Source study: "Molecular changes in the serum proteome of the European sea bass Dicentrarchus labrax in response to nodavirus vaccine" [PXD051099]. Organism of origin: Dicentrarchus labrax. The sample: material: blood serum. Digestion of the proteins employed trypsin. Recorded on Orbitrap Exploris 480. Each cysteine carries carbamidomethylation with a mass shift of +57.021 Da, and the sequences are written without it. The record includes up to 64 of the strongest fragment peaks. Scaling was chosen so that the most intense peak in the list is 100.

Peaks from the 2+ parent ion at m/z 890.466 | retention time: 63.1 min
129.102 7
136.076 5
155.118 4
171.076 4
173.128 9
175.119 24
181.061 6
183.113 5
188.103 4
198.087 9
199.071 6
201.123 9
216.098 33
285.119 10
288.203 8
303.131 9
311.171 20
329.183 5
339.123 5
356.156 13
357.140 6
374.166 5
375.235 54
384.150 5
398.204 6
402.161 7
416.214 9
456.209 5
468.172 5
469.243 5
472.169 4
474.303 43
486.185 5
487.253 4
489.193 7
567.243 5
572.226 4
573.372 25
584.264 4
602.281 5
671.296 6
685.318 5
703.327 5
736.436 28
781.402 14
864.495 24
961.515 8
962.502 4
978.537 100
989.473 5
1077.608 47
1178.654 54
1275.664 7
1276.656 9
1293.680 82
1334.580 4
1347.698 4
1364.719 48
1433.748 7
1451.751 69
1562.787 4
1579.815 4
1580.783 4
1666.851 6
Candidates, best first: {"ISQSADTVNQYVVSLR": "very strong"}
Mods: none
Elemental formula: C76H126N22O27
Calculated mass: 1778.9163 Da
Matched intensity: 88%
Order not shown by the fragments: none
Identified fragments:
129.102 7 n/a
136.076 5 imm(Y)
155.118 4 n/a
171.076 4 n/a
173.128 9 a2
175.119 24 y1
181.061 6 n/a
183.113 5 b2-H2O
188.103 4 int SQ-CO
198.087 9 int SQ-H2O
199.071 6 n/a
201.123 9 b2
216.098 33 int SQ
285.119 10 int SQS-H2O
288.203 8 y2
303.131 9 int SQS
311.171 20 b3-H2O
329.183 5 b3
339.123 5 n/a
356.156 13 n/a
357.140 6 n/a
374.166 5 int SQSA
375.235 54 y3
384.150 5 n/a
398.204 6 b4-H2O
402.161 7 int QSAD
416.214 9 b4
456.209 5 n/a
468.172 5 n/a
469.243 5 b5-H2O
472.169 4 n/a
474.303 43 y4
486.185 5 n/a
487.253 4 b5
489.193 7 n/a
567.243 5 n/a
572.226 4 n/a
573.372 25 y5
584.264 4 b6-H2O
602.281 5 b6
671.296 6 n/a
685.318 5 b7-H2O
703.327 5 b7
736.436 28 y6
781.402 14 y14-H2O++
864.495 24 y7
961.515 8 y8-NH3
962.502 4 n/a
978.537 100 y8
989.473 5 n/a
1077.608 47 y9
1178.654 54 y10
1275.664 7 y11-H2O
1276.656 9 y11-NH3
1293.680 82 y11
1334.580 4 n/a
1347.698 4 y12-NH3
1364.719 48 y12
1433.748 7 y13-H2O
1451.751 69 y13
1562.787 4 y14-NH3
1579.815 4 y14
1580.783 4 n/a
1666.851 6 y15